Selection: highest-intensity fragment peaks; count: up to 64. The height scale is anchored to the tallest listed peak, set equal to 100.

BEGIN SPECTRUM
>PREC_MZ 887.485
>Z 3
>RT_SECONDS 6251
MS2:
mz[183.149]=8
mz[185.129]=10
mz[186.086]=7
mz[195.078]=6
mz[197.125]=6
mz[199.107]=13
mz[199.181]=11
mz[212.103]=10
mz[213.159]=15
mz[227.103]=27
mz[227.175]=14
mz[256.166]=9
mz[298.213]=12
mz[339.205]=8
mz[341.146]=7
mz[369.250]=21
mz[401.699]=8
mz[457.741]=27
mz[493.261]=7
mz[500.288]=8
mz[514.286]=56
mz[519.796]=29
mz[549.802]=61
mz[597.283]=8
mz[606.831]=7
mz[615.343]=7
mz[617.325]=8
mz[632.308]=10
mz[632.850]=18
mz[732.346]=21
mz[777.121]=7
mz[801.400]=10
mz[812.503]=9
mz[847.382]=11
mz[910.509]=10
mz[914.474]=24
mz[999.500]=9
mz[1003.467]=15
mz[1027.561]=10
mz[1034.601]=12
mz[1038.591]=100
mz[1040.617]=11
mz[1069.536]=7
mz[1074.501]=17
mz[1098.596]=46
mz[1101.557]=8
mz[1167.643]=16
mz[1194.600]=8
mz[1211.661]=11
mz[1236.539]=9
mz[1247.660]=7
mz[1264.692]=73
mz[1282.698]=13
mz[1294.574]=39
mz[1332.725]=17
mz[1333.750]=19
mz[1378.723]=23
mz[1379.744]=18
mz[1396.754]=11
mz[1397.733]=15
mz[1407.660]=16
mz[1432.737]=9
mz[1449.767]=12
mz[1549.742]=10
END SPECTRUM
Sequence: TM[+15.9949]ADRPIILALANPEPEIRPEVAK, probability 90%
Mods: oxidation on M2 | Chemical formula: C117H198N32O36S | Calculated mass: 2659.4367 Da | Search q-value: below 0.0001
Fragment assignments:
ion	m/z
y7	812.503
y9	1038.591
y9(2+)	519.796
y10	1167.643
y11	1264.692
y11(2+)	632.850
y12	1378.723
y13	1449.767
b7	801.400
b8	914.474
b8(2+)	457.741
b9	1027.561
b9(2+)	514.286
b10	1098.596
b10(2+)	549.802
b11	1211.661
b12	1282.698
b13	1396.754
y11-NH3	1247.660
y13-NH3	1432.737
b10-CH4SO	1034.601
b13-NH3	1379.744
int. LA	185.129
int. AN	186.086
int. PE-CO	199.107
int. II-CO	199.181
int. NP	212.103
int. PE	227.103
int. II	227.175
int. ALA	256.166
int. ILA	298.213
int. NPE	341.146
int. LALA	369.250

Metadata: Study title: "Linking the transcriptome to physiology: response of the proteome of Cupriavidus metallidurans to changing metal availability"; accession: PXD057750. Taxon: Cupriavidus metallidurans CH34. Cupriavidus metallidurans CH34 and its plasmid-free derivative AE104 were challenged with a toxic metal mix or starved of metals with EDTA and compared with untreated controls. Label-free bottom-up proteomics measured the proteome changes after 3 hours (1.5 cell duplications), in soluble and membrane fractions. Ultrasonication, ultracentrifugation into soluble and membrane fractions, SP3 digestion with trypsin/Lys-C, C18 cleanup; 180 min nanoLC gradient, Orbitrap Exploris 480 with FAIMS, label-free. Sample details: medium: Tris-buffered mineral salt medium with sodium gluconate. Protease used: trypsin. The measurements used Orbitrap Exploris 480 as the mass spectrometer and HCD for fragmentation.